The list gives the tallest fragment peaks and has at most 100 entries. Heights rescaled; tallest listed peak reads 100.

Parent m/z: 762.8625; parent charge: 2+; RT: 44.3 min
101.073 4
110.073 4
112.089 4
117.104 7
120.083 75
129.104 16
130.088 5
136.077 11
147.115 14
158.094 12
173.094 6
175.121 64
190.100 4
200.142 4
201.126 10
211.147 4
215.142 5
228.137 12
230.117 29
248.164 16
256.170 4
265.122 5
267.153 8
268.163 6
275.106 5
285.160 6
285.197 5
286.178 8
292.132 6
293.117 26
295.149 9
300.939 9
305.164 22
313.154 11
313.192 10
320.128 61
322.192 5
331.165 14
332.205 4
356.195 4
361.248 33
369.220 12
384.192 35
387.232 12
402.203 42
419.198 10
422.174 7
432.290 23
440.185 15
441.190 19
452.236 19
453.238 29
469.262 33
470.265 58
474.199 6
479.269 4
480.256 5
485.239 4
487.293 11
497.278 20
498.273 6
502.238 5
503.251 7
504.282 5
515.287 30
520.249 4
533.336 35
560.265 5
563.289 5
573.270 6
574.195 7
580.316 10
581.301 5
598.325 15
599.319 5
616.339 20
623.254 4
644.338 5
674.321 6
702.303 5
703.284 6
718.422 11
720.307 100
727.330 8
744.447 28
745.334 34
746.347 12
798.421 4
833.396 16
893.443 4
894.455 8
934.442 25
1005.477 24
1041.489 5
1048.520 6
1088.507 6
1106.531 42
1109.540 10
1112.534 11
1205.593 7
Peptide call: N(+0.98)GFVTATLPSNC(+57.02)DK
Match confidence: confident
Other contenders: none in contention
Modifications: deamidation on N1 and carbamidomethylation on C12 | Theoretical neutral mass: 1523.6926 Da | Precursor error: +11.7 ppm | Intensity explained: 31% | Backbone bonds with an ion: 9 of 13 | Taxon: Carnobacterium maltaromaticum | Neutral mass: 1523.710 Da
Identified fragments:
120.083,Imm-F
129.104,y1-H2O+
130.088,y1-NH3+
147.115,y1+
286.178,internal-ATL
292.132,a3+
320.128,b3+
387.232,internal-TATL
419.198,b4+
422.174,y3+
502.238,b5-H2O+
520.249,b5+
573.270,b6-H2O+
623.254,y5+
674.321,b7-H2O+
702.303,y6-H2O+
703.284,y6-NH3+
720.307,y6+
833.396,y7+
934.442,y8+
1005.477,y9+
1106.531,y10+
1205.593,y11+

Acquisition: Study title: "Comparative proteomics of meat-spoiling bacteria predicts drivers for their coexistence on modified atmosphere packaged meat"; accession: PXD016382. Recorded for this sample: material: bacterial cells; medium: meat simulation medium; time: exponential growth phase. The protease used was trypsin. Instrument used: Q Exactive HF-X. Fragmentation used: HCD.